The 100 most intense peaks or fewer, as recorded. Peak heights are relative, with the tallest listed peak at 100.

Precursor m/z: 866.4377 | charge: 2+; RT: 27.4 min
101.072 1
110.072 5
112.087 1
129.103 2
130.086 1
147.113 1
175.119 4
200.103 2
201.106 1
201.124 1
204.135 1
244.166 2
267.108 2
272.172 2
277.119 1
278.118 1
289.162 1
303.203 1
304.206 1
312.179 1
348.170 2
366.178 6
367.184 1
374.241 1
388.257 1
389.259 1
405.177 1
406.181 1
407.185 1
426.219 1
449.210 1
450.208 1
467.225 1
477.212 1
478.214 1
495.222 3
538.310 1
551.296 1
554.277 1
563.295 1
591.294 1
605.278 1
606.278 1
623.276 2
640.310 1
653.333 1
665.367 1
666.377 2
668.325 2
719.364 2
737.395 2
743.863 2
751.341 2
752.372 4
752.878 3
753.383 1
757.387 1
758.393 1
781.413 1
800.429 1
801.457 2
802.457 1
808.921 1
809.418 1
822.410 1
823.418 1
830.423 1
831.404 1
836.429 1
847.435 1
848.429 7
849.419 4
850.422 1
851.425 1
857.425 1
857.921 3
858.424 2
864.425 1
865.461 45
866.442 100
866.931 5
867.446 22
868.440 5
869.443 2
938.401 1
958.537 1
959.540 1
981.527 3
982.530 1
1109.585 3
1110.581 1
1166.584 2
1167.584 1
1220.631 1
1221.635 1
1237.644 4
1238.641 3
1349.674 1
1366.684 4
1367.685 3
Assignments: 366.178 b3, 110.072 immonium H, 1237.644 y10, 1366.684 y11, 752.372 y12 2+, 175.119 y1, 495.222 b4, 981.527 y8, 1109.585 y9, 857.921 p-NH3 2+, 752.878 y12 2+ iso1, 1238.641 y10 iso1, 1367.685 y11 iso1, 751.341 b6, 348.170 b3-H2O, 858.424 p-NH3 2+ iso1, 668.325 y5, 267.108 int. HE, 743.863 y12-NH3 2+, 623.276 b5, 781.413 y6, 982.530 y8 iso1, 289.162 y2, 753.383 y12 2+ iso2, 426.219 y3, 1110.581 y9 iso1, 864.425 b7, 836.429 a7, 857.425 p-H2O 2+, 477.212 b4-H2O, 808.921 y13 2+, 101.072 immonium Q, 554.277 y4, 367.184 b3 iso1, 467.225 b8-H2O 2+, 809.418 y13 2+ iso1, 201.124 a2, 112.087 immonium R-NH3
Matches:
* DLHEQQLSLNQHNR (90%)
Chemical formula: C71H114N26O25; Monoisotopic mass: 1730.8448 Da; Intensity explained: 24%; Bonds covered: 13 of 13; Residues whose order the peaks leave open: none

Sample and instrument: Sample organism: Homo sapiens. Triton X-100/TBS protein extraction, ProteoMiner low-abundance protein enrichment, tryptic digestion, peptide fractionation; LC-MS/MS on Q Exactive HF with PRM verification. Fragmented by HCD.